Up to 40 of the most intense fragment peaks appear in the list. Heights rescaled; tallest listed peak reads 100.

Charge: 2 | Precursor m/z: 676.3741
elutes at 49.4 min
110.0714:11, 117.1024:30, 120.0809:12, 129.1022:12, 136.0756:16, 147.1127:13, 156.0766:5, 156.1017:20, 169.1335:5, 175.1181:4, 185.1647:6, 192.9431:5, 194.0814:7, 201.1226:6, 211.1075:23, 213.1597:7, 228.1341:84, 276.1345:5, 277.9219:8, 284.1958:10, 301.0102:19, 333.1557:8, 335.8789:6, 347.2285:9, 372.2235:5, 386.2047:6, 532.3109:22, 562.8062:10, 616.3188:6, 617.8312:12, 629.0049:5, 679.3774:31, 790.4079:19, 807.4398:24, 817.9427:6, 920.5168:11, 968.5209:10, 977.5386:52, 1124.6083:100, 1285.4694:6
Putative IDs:
1. VQFGIQFGQK(lac)K [0.90]
PTMs: lactylation on K10
Chemical formula: C63H98N16O17
Cleavages seen: 8 of 10
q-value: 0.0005
Measured neutral mass: 1350.734 Da
Residues the ladder does not order: V1-Q2, G8-Q9
Matched peaks:
  147.1127 y1
  347.2285 y2
  532.3109 y4
  679.3774 y5
  807.4398 y6
  920.5168 y7
  977.5386 y8
  1124.6083 y9
  562.8062 y9^2
  228.1341 b2
  129.1022 y1-H2O
  790.4079 y6-NH3
  211.1075 b2-NH3
  276.1345 internal QF
  333.1557 internal QFG
  386.2047 internal GQK(lac)
  120.0809 Imm-F

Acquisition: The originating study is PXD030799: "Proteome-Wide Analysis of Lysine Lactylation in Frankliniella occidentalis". The analysed material came from Frankliniella sp. BIOUG14947-G11. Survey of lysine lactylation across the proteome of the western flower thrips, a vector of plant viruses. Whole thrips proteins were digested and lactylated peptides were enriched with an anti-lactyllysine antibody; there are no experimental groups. Experimental condition: material: whole insect; extract: anti-lactyllysine immunoaffinity enrichment. Protease for the digest: trypsin. Precursors were fragmented using HCD; instrument: Q Exactive HF.